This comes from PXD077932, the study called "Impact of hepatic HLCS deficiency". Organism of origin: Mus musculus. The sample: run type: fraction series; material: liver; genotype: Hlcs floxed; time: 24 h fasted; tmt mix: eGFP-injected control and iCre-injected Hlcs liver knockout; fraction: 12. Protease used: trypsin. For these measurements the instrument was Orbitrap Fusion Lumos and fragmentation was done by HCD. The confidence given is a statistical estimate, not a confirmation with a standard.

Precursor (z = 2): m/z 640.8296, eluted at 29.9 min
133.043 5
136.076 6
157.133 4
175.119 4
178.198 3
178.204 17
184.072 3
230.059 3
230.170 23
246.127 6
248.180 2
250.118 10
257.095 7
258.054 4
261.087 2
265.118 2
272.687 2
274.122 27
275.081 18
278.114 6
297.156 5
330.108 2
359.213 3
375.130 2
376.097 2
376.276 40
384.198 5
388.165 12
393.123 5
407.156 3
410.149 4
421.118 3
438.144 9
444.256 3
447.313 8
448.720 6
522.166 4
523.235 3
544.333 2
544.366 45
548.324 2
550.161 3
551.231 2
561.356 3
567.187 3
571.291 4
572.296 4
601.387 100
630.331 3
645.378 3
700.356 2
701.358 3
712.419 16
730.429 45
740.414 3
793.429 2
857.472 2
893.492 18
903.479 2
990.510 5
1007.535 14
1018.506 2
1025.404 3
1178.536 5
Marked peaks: 133.043 = imm C(cam); 136.076 = imm Y; 230.170 = cleaved tag; 246.127 = a2; 250.118 = int. NY-CO; 274.122 = b2; 275.081 = int. C[Carbamidomethyl]N; 278.114 = int. NY; 376.276 = y1; 388.165 = b3; 407.156 = int. NYE; 438.144 = int. C[Carbamidomethyl]NY; 447.313 = y2; 523.235 = a4; 544.366 = y3; 551.231 = b4; 567.187 = int. C[Carbamidomethyl]NYE; 601.387 = y4; 712.419 = y5-H2O; 730.429 = y5; 893.492 = y6; 990.510 = y7-NH3; 1007.535 = y7
Best match: IC[Carbamidomethyl]NYEGPAK[TMT6plex] - 99%
Chemical formula: C53[13C]4H90N13[15N]O17S; Precursor error: +1.0 ppm; Share of listed intensity explained: 75%; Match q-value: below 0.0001; Taxon: Mus musculus; Residues whose order the peaks leave open: I1-C2